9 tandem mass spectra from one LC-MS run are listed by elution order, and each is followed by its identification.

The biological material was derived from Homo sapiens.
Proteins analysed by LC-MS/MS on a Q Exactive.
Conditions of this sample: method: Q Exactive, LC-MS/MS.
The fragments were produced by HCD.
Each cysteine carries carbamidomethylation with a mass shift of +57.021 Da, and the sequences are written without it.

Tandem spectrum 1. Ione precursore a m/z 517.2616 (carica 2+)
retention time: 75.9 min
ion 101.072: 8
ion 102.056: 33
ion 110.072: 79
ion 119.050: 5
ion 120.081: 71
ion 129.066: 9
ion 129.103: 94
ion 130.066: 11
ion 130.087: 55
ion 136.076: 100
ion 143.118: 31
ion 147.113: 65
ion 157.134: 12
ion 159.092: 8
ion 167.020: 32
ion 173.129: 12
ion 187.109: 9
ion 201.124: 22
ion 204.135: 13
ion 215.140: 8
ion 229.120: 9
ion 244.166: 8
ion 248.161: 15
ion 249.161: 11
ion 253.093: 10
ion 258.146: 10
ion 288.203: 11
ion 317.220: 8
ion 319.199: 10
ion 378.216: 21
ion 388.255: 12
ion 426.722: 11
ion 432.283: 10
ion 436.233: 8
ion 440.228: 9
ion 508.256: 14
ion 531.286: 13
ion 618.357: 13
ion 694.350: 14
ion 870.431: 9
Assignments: {"y1 +K": 147.113, "y2 +T": 248.161, "y3 +A": 319.199, "y4 +L": 432.283, "y5 +W": 618.357, "y6^2+ +H": 378.216, "y1-18": 129.103, "y1-17": 130.087, "y7-18^2+": 426.722, "precursor-18^2+": 508.256, "internal N[+0.9840]H": 253.093, "imm(H)": 110.072, "imm(Y)": 136.076, "imm(W)": 159.092}
Leading candidate: YN[+0.9840]HWLATK
Match probability: 0.99
Calculated mass: 1032.5029 Da
Precursor mass error: +5.6 ppm

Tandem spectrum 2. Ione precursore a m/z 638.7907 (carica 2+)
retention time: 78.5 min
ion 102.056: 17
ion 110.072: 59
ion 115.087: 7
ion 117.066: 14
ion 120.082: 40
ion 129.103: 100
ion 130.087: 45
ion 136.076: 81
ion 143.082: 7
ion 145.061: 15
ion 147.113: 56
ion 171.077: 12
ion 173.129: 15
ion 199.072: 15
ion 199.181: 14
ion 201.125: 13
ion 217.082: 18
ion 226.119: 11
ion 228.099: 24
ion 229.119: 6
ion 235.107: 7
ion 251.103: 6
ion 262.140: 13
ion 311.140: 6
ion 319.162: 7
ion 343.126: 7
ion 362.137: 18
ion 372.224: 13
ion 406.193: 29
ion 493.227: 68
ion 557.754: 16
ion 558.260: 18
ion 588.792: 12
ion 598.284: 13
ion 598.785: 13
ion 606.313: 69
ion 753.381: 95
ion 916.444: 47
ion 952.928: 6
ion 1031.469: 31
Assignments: {"y1 +K": 147.113, "y2 +D": 262.140, "y3 +G": 319.162, "y4 +S": 406.193, "y5 +S": 493.227, "y6 +L": 606.313, "y7 +F": 753.381, "y8 +Y": 916.444, "y9 +D": 1031.469, "b2 +GS": 145.061, "y1-18": 129.103, "y1-17": 130.087, "y10-18^2+": 557.754, "b3-18": 228.099, "b4-18": 343.126, "a2": 117.066, "internal LS-28": 173.129, "internal TD-18": 199.072, "internal LS": 201.125, "internal TD": 217.082, "internal YF": 311.140, "imm(F)": 120.082, "imm(Y)": 136.076, "y10-18^2+ iso1": 558.260}
Leading candidate: GSTDYFLSSGDK
Match probability: 0.99
Calculated mass: 1275.5619 Da
Precursor mass error: +3.9 ppm

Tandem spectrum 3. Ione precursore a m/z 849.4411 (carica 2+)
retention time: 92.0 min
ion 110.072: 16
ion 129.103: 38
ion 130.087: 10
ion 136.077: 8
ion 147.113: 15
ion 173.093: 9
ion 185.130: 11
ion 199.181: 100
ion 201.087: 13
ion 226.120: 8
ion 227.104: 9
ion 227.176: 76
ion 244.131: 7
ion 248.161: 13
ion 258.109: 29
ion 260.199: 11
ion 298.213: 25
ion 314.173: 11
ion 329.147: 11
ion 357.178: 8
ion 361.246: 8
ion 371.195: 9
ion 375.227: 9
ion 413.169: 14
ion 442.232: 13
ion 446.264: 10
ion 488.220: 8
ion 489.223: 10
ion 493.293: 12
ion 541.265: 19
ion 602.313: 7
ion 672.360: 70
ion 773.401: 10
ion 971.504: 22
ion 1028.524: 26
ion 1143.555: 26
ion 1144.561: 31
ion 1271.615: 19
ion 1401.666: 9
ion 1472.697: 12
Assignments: {"y2 +KI": 260.199, "y3 +D": 375.227, "y4 +A": 446.264, "y6 +PE": 672.360, "y7 +T": 773.401, "y9 +PT": 971.504, "y10 +G": 1028.524, "y11 +N[+0.9840]": 1143.555, "y13 +GA": 1271.615, "b2 +II": 227.176, "b3 +A": 298.213, "a2": 199.181, "internal AE-28": 173.093, "internal IA": 185.130, "internal AE": 201.087, "internal PE": 227.104, "internal DK": 244.131, "internal AEG": 258.109, "internal IAE": 314.173, "internal AEGA": 329.147, "internal GPTT": 357.178, "internal IAEG": 371.195, "internal PEAD": 413.169, "internal PEADK": 541.265, "y11 iso1": 1144.561}
Leading candidate: IIAEGAN[+0.9840]GPTTPEADKI
Match probability: 0.99
Calculated mass: 1696.8519 Da
Precursor mass error: +9.2 ppm

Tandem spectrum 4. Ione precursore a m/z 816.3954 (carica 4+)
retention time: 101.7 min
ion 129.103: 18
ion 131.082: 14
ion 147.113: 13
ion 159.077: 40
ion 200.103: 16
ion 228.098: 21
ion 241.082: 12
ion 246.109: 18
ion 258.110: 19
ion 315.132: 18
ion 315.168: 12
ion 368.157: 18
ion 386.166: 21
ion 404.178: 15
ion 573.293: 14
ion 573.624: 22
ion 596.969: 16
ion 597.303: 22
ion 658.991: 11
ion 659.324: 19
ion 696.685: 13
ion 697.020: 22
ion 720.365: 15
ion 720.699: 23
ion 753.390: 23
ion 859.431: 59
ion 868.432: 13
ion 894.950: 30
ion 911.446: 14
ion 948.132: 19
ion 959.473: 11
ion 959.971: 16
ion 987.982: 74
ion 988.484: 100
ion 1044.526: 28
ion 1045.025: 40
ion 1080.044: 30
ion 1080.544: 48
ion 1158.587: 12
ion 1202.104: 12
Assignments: {"y1 +K": 147.113, "y13^2+": 753.390, "y15^2+ +PD": 859.431, "y15^3+": 573.293, "y16^2+ +A": 894.950, "y16^3+": 596.969, "y17^2+ +E": 959.473, "y18^2+ +G": 987.982, "y18^3+": 658.991, "y19^2+ +L": 1044.526, "y19^3+": 696.685, "y20^2+ +A": 1080.044, "y20^3+": 720.365, "b2 +TG": 159.077, "b3 +S": 246.109, "b5 +SA": 404.178, "y1-18": 129.103, "b3-18": 228.098, "b4-18": 315.132, "b5-18": 386.166, "a2": 131.082, "internal AQ": 200.103, "internal QE": 258.110, "internal ASGV": 315.168, "y15^3+ iso1": 573.624, "y16^3+ iso1": 597.303, "y18^3+ iso1": 659.324, "y19^3+ iso1": 697.020, "y20^3+ iso1": 720.699, "y17^2+ iso1": 959.971, "y18^2+ iso1": 988.484, "y19^2+ iso1": 1045.025, "y20^2+ iso1": 1080.544}
Leading candidate: TGSSAQEEASGVALGEAPDHSYESLRVTSAQK
Match probability: 0.90
Calculated mass: 3261.5386 Da
Precursor mass error: +4.3 ppm

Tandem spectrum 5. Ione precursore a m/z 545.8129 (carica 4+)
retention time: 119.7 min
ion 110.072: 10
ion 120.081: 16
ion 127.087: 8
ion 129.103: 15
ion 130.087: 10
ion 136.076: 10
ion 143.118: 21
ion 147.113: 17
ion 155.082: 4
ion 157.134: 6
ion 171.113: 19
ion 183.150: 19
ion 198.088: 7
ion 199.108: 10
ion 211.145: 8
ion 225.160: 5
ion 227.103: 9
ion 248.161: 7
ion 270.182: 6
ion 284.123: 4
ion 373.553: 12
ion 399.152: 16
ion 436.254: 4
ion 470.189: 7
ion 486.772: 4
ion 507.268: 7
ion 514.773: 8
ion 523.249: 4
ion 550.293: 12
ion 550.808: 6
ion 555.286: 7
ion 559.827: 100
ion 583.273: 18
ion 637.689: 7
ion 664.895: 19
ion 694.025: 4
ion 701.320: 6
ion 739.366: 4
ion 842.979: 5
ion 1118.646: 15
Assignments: {"y1 +K": 147.113, "y2 +T": 248.161, "y11": 1118.646, "y11^2+": 559.827, "y11^3+": 373.553, "y13^2+ +PI": 664.895, "y17^2+": 842.979, "y19^3+ +PE": 637.689, "b2 +GL": 171.113, "b3 +V": 270.182, "b8": 739.366, "y1-18": 129.103, "y1-17": 130.087, "a2": 143.118, "internal PG-28": 127.087, "internal PG": 155.082, "internal LP-28": 183.150, "internal PE-28": 199.108, "internal LP": 211.145, "internal PE": 227.103, "internal PEG": 284.123, "internal PEGD": 399.152, "internal PIPGA": 436.254, "internal PEGDA": 470.189, "internal PEGDAL": 583.273, "imm(H)": 110.072}
Leading candidate: GLVPEGDALPIPGAHRPGVVTK
Match probability: 0.90
Calculated mass: 2179.2113 Da
Precursor mass error: +5.1 ppm

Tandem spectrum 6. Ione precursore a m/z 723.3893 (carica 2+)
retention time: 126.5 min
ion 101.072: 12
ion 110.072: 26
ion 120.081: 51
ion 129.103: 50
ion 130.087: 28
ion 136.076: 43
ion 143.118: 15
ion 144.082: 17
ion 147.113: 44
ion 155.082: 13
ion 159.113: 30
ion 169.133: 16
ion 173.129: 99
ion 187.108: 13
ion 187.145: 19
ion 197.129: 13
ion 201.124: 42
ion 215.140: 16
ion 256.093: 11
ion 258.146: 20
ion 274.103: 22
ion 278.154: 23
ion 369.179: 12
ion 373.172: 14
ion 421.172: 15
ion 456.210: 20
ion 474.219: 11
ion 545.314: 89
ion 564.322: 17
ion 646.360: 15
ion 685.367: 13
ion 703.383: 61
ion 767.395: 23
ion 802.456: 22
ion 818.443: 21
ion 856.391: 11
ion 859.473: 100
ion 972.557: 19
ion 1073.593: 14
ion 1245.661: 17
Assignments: {"y1 +K": 147.113, "y2 +M": 278.154, "y5 +PGI": 545.314, "y6 +T": 646.360, "y7 +G": 703.383, "y8 +V": 802.456, "y9 +G": 859.473, "y10 +I": 972.557, "y13 +GDT": 1245.661, "b2 +SL": 201.124, "b3 +G": 258.146, "b4 +D": 373.172, "b5 +T": 474.219, "y1-18": 129.103, "y1-17": 130.087, "y7-18": 685.367, "b5-18": 456.210, "a2": 173.129, "internal PG": 155.082, "internal TI-28": 187.145, "internal TI-18": 197.129, "internal TI": 215.140, "internal GDT-18": 256.093, "internal GDT": 274.103}
Leading candidate: SLGDTIGVGTPGIMK
Match probability: 0.99
Calculated mass: 1444.7596 Da
Precursor mass error: +3.1 ppm

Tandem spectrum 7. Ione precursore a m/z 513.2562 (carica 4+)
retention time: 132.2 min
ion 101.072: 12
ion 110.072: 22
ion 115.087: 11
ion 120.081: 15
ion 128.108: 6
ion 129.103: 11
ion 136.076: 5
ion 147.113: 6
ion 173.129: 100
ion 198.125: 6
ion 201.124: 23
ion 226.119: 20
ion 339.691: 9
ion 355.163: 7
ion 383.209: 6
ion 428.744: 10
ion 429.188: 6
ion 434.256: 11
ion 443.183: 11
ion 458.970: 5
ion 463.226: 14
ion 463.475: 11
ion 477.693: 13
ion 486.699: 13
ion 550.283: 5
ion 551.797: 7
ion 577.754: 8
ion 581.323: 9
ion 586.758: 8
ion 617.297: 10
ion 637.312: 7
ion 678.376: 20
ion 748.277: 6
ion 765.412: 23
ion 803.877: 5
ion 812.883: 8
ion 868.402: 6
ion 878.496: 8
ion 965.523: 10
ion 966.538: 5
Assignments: {"y1 +K": 147.113, "y3 +MR": 434.256, "y4 +F": 581.323, "y5 +P": 678.376, "y5^2+": 339.691, "y6 +S": 765.412, "y6^2+": 383.209, "y7 +I": 878.496, "y8 +S": 965.523, "y9^2+ +H": 551.797, "y13^2+": 812.883, "y15^3+ +PQ": 617.297, "y15^4+": 463.226, "b2 +TV": 201.124, "b10^2+": 586.758, "y1-18": 129.103, "y13-18^2+": 803.877, "y14-17^2+": 868.402, "b10-18^2+": 577.754, "a2": 173.129, "internal PQ-28": 198.125, "internal PQ": 226.119, "internal PQE": 355.163, "imm(Q)": 101.072, "imm(H)": 110.072, "imm(F)": 120.081, "y15^4+ iso1": 463.475}
Leading candidate: TVPQEFMDHSISPFMRK
Match probability: 0.99
Calculated mass: 2048.9812 Da
Precursor mass error: +7.1 ppm

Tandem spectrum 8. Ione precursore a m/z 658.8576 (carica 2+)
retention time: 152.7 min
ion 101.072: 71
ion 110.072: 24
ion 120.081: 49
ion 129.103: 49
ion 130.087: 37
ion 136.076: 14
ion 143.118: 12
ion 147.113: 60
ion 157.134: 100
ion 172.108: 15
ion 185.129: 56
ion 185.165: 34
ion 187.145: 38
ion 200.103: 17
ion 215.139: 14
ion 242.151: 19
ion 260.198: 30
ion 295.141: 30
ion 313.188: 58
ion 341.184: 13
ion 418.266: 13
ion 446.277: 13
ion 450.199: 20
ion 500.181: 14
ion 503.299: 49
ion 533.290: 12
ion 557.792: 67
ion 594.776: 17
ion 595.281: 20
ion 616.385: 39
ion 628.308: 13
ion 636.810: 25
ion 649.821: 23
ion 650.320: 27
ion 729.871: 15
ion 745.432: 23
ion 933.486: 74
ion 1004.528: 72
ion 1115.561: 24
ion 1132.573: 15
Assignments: {"y1 +K": 147.113, "y2 +L": 260.198, "y3 +W": 446.277, "y4 +G": 503.299, "y5 +I": 616.385, "y6 +E": 745.432, "y8 +GM": 933.486, "y9 +A": 1004.528, "y10 +Q": 1132.573, "b2 +AL": 185.129, "b3 +Q": 313.188, "y1-18": 129.103, "y1-17": 130.087, "y10-17": 1115.561, "y10-18^2+": 557.792, "a2": 157.134, "internal QA-28": 172.108, "internal QA": 200.103, "internal LQ": 242.151, "imm(Q)": 101.072}
Leading candidate: ALQAGMEIGWLK
Match probability: 0.99
Calculated mass: 1315.6958 Da
Precursor mass error: +3.6 ppm

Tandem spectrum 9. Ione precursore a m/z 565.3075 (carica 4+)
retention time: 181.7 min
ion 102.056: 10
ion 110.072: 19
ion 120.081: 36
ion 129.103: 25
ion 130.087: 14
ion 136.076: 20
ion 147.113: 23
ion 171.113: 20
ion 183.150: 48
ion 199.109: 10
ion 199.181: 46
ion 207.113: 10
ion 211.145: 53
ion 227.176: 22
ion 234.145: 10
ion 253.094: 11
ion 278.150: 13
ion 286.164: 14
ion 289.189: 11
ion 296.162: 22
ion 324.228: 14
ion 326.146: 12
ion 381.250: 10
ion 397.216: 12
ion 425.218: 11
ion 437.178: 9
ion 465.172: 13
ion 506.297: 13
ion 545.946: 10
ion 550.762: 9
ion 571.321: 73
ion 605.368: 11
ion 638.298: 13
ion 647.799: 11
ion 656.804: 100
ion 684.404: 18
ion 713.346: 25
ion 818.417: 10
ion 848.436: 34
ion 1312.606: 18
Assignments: {"y1 +K": 147.113, "y2 +S": 234.145, "y5 +WMS": 638.298, "y7 +PL": 848.436, "y9^2+ +DH": 550.762, "y11 +PD": 1312.606, "y11^2+": 656.804, "y12^2+ +I": 713.346, "y14^2+ +PI": 818.417, "y14^3+": 545.946, "b2 +II": 227.176, "y1-18": 129.103, "y1-17": 130.087, "y11-18^2+": 647.799, "b6-18": 605.368, "a2": 199.181, "internal TP-28": 171.113, "internal PI-28": 183.150, "internal TP": 199.109, "internal PI": 211.145, "internal DH": 253.094, "internal TPP-18": 278.150, "internal TPP": 296.162, "internal PII": 324.228, "internal PDDH": 465.172, "internal PPTPI": 506.297, "imm(H)": 110.072}
Leading candidate: IITPPTPIIPDDHPLWMSSK
Match probability: 0.90
Calculated mass: 2257.1817 Da
Precursor mass error: +8.5 ppm